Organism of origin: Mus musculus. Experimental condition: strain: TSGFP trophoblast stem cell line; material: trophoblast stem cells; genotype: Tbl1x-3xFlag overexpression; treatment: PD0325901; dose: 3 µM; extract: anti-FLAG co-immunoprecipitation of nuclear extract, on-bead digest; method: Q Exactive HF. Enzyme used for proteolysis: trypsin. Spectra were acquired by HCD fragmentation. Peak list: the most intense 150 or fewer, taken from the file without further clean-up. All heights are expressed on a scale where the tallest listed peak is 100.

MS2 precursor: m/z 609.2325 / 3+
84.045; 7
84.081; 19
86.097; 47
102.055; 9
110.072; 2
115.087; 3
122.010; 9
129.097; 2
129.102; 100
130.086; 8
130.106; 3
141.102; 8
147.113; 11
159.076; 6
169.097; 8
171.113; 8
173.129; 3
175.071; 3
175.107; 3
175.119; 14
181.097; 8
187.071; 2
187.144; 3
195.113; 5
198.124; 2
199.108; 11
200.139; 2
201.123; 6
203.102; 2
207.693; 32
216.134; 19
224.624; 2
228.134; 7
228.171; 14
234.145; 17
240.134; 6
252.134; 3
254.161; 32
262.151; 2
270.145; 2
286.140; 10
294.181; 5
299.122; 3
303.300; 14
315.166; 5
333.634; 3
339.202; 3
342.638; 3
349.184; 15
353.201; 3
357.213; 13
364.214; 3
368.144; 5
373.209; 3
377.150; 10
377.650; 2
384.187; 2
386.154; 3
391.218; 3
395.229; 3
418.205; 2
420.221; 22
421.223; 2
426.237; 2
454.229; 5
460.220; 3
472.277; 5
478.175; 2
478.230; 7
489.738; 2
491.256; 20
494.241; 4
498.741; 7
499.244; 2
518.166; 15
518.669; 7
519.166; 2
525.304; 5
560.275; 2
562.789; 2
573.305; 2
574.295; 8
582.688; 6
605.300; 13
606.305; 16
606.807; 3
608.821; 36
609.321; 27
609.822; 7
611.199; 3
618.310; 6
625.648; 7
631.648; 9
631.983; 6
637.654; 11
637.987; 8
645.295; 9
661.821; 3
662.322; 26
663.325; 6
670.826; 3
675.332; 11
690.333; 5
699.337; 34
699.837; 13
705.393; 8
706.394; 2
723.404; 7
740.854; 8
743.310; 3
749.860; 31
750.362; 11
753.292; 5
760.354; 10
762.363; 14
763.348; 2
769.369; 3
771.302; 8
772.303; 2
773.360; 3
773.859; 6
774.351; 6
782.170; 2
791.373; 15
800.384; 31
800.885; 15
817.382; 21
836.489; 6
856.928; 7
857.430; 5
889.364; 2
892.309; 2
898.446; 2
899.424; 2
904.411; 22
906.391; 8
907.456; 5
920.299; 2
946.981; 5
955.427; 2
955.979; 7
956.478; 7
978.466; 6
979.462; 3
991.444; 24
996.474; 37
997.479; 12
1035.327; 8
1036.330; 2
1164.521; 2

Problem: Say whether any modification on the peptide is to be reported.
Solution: Yes. To report: methylthio (MMTS) blocking on C5 and methylthio (MMTS) blocking on C8.

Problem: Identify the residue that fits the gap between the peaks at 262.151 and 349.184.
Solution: Gap: 87.033 | Match: serine (S) | Residue mass: 87.032

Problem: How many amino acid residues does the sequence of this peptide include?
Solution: Residues: 17.

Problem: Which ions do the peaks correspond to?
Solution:
immonium E-H2O: 84.045
immonium E: 102.055
immonium H: 110.072
y1: 175.119
b4²⁺: 224.624
b2: 254.161
y2: 262.151
b5²⁺: 299.122
b6-H2O²⁺: 333.634
b6²⁺: 342.638
y3: 349.184
b3-H2O: 373.209
b7-H2O²⁺: 377.150
b7-H2O²⁺ M+1: 377.650
b7²⁺: 386.154
b3: 391.218
y4: 420.221
y4 M+1: 421.223
y5: 491.256
b9²⁺: 518.166
b9²⁺ M+1: 518.669
b9²⁺ M+2: 519.166
b10²⁺: 582.688
y6: 605.300
b11²⁺: 611.199
y7-NH3: 645.295
y7: 662.322
y7 M+1: 663.325
a7: 743.310
b7-H2O: 753.292
b7: 771.302
b7 M+1: 772.303
y8-H2O: 773.360
y9-NH3: 889.364
a8: 892.309
y9: 906.391
b8: 920.299
b9: 1035.327
b9 M+1: 1036.330

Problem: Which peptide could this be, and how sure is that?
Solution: {"RPHGC[+45.9877]SSC[+45.9877]DEGNAASSR": "very strong"}
Apparently also in the isolation window: GGISSGGEGVQDR/2 at m/z 609.79, with b3 228.134, b4 315.166, y3 418.205, y5 574.295, y7 760.354, y8 817.382, y9 904.411, y10 991.444